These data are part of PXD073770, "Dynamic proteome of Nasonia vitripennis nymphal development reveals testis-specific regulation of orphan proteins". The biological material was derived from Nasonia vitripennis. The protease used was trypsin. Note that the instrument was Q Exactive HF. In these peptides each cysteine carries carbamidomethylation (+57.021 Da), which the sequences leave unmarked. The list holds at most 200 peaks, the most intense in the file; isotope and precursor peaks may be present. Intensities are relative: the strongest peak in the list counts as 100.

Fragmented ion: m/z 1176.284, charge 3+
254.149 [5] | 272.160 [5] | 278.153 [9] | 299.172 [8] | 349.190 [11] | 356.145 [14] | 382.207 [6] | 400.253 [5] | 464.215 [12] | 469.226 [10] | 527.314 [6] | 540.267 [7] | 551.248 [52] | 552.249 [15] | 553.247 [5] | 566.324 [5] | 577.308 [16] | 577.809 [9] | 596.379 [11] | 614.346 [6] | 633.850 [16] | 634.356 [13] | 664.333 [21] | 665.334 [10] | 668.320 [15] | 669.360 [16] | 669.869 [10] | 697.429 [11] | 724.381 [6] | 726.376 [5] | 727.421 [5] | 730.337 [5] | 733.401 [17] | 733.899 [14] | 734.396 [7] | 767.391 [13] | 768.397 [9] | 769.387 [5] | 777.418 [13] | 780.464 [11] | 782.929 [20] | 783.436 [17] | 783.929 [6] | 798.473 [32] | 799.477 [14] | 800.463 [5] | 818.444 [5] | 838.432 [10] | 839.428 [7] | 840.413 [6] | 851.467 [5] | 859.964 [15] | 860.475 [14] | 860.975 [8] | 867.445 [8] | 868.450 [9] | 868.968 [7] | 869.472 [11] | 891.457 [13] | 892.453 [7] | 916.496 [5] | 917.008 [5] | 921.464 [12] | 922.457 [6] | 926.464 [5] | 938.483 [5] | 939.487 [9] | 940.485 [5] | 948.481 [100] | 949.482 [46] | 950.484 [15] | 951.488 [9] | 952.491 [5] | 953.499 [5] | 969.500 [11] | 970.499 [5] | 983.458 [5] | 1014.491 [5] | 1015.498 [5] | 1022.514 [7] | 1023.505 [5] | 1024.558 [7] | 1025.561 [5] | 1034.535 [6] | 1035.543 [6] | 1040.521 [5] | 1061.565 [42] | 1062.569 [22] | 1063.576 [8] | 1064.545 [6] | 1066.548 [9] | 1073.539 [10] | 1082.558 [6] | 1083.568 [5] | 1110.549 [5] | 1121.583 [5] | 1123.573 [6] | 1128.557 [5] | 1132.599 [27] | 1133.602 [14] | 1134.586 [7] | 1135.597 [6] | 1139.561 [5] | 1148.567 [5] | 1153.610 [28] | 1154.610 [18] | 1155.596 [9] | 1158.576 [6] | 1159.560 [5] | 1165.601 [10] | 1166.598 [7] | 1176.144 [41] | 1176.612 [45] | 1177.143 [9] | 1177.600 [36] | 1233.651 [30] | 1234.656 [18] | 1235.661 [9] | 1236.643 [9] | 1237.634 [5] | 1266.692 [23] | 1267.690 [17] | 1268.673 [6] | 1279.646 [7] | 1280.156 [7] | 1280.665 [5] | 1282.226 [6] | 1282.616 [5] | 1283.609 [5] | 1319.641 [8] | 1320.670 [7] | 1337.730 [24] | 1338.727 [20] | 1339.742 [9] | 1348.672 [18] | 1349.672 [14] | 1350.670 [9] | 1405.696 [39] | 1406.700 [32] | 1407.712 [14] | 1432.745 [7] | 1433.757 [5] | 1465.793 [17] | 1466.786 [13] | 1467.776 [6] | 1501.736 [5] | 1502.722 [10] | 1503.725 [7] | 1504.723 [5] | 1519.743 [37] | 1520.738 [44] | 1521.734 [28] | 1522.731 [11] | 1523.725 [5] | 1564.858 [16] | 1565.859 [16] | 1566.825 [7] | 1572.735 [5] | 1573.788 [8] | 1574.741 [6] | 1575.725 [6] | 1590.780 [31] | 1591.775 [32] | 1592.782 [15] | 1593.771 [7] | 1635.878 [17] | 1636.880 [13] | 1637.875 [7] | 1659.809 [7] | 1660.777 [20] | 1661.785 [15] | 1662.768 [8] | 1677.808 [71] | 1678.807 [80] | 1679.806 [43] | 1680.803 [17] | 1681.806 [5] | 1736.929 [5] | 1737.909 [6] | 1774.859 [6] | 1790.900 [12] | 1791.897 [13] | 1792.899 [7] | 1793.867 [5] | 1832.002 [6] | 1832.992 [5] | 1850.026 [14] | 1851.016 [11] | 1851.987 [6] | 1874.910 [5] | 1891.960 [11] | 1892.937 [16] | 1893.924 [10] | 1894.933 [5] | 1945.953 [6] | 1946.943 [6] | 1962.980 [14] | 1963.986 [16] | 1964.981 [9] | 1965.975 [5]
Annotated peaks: 254.149 (b3-H2O), 272.160 (b3), 278.153 (y2), 299.172 (int AQV), 349.190 (y3), 356.145 (int PEE), 400.253 (b4), 464.215 (y4), 469.226 (int PEEI), 540.267 (int PEEIA), 551.248 (y5), 552.249 (y5 M+1), 577.308 (b11++), 577.809 (b11++ M+1), 596.379 (b6), 633.850 (b12++), 634.356 (b12++ M+1), 664.333 (y6), 665.334 (y6 M+1), 668.320 (int PEEIAQ), 697.429 (b7), 733.401 (b14++), 733.899 (b14++ M+1), 734.396 (b14++ M+2), 777.418 (y7), 780.464 (b8-H2O), 782.929 (b15++), 783.436 (b15++ M+1), 798.473 (b8), 799.477 (b8 M+1), 818.444 (b16++), 859.964 (b17-H2O++), 868.968 (b17++), 869.472 (b17++ M+1), 891.457 (y8), 892.453 (y8 M+1), 917.008 (b18-NH3++), 948.481 (y9), 949.482 (y9 M+1), 950.484 (y9 M+2), 951.488 (y9 M+3), 1022.514 (y21-H2O++), 1024.558 (b10), 1025.561 (b10 M+1), 1061.565 (y10), 1062.569 (y10 M+1), 1063.576 (y10 M+2), 1132.599 (y11), 1133.602 (y11 M+1), 1153.610 (b11), 1154.610 (b11 M+1), 1233.651 (y12), 1234.656 (y12 M+1), 1235.661 (y12 M+2), 1266.692 (b12), 1267.690 (b12 M+1), 1337.730 (b13), 1338.727 (b13 M+1), 1339.742 (b13 M+2), 1348.672 (y13), 1349.672 (y13 M+1), 1350.670 (y13 M+2), 1405.696 (y14), 1406.700 (y14 M+1), 1407.712 (y14 M+2), 1465.793 (b14), 1466.786 (b14 M+1), 1501.736 (y15-H2O), 1502.722 (y15-NH3), 1503.725 (y15-NH3 M+1), 1504.723 (y15-NH3 M+2), 1519.743 (y15), 1520.738 (y15 M+1), 1521.734 (y15 M+2), 1522.731 (y15 M+3), 1564.858 (b15), 1565.859 (b15 M+1), 1590.780 (y16), 1591.775 (y16 M+1), 1592.782 (y16 M+2), 1635.878 (b16), 1636.880 (b16 M+1), 1637.875 (b16 M+2), 1659.809 (y17-H2O), 1660.777 (y17-NH3), 1661.785 (y17-NH3 M+1), 1677.808 (y17), 1678.807 (y17 M+1), 1679.806 (y17 M+2), 1680.803 (y17 M+3), 1736.929 (b17), 1790.900 (y18), 1791.897 (y18 M+1), 1792.899 (y18 M+2), 1832.002 (b18-H2O), 1832.992 (b18-H2O M+1), 1850.026 (b18), 1851.016 (b18 M+1), 1874.910 (y19-NH3), 1891.960 (y19), 1945.953 (y20-NH3), 1946.943 (y20-NH3 M+1), 1962.980 (y20), 1963.986 (y20 M+1), 1964.981 (y20 M+2), 1965.975 (y20 M+3)
Peptide: ALSKPVTTPEEIAQVATISANGDTAIGNLISDAMK (very strong)
Modified residues: none; Molecular formula: C151H256N40O54S; Calculated mass: 3525.8236 Da; Share of listed intensity explained: 72%; Bonds covered: 29 of 34; Precursor neutral mass: 3525.830 Da; Residues whose order the peaks leave open: A1-S3, P5-V6, P9-E10, M34-K35